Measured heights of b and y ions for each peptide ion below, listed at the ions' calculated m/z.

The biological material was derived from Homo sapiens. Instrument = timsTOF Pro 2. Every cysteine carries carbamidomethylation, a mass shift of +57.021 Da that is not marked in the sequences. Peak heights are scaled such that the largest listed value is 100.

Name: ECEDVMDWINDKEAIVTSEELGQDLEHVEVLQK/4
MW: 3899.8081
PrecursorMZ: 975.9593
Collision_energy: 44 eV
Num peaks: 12
275.171 64 y2
419.123 56 b3
754.409 79 y13++
852.494 20 y7
926.968 49 y16++
977.492 16 y17++
1027.026 84 y18++
1094.620 18 y9
1209.647 100 y10
1394.727 16 y12
1407.519 72 b11
1507.812 18 y13

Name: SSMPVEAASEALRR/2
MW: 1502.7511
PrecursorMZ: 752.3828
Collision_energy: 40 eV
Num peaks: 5
403.165 60 b4
515.341 24 y4
1060.462 52 b11
1198.654 100 y11
1329.647 57 b13

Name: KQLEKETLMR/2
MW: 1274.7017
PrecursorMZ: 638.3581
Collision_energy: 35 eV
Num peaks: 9
306.159 44 y2
419.243 100 y3
520.291 29 y4
649.334 73 y5
756.425 75 b6
777.429 72 y6
906.471 33 y7
1019.555 75 y8
1147.614 97 y9

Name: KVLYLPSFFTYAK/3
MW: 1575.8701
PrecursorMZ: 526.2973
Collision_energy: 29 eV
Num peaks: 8
341.255 37 b3
482.261 43 y4
504.318 10 b4
617.402 69 b5
629.329 27 y5
776.398 100 y6
863.430 34 y7
960.483 10 y8

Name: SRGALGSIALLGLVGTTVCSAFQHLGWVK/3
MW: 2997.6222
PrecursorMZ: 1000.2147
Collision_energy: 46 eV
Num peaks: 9
489.282 34 y4
520.317 93 b11++
548.827 25 b12++
586.814 55 y10++
605.369 100 b13++
742.421 36 b8
1096.647 11 b12
1332.652 28 y11
1431.720 39 y12

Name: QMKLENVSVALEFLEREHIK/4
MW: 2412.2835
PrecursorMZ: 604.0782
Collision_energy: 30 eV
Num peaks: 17
260.197 37 y2
397.256 55 y3
526.298 26 y4
536.301 50 y8++
657.364 77 y10++
682.399 11 y5
692.883 100 y11++
742.417 62 y12++
744.371 50 b6
745.390 41 b13++
785.933 40 y13++
811.442 49 y6
843.439 48 b7
930.471 12 b8
957.010 50 y16++
1071.595 65 y8
1313.721 27 y10

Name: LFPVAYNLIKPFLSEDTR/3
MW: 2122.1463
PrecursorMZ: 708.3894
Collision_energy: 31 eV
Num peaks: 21
261.160 9 b2
276.167 39 y2
358.213 27 b3
391.194 18 y3
482.740 36 y8++
546.788 28 y9++
607.268 20 y5
659.872 29 y11++
716.893 62 y12++
720.352 26 y6
798.425 18 y13++
833.944 32 y14++
867.421 8 y7
883.478 35 y15++
932.004 100 y16++
964.473 30 y8
1031.592 7 b9
1092.568 16 y9
1205.652 30 y10
1318.737 7 y11
1432.779 38 y12

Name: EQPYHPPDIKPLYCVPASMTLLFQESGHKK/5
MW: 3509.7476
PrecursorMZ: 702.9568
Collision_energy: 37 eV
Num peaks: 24
258.108 38 b2
412.267 52 y3
469.288 100 y4
480.749 23 y8++
537.291 39 y9++
556.320 40 y5
603.301 38 b10++
655.283 9 b5
685.363 57 y6
708.370 30 b12++
789.901 9 b13++
813.421 30 y7
837.438 58 y15++
960.490 61 y8
964.416 18 b8
1073.574 20 y9
1077.500 18 b9
1153.587 27 y20++
1186.658 10 y10
1205.595 16 b10
1331.690 21 y23++
1505.778 17 y13
1578.804 8 y27++
1673.868 8 y15

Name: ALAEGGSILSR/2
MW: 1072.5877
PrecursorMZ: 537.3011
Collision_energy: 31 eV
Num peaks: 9
262.151 32 y2
375.235 22 y3
488.319 25 y4
575.351 47 y5
632.373 59 y6
689.394 70 y7
699.367 40 b8
818.437 100 y8
889.474 64 y9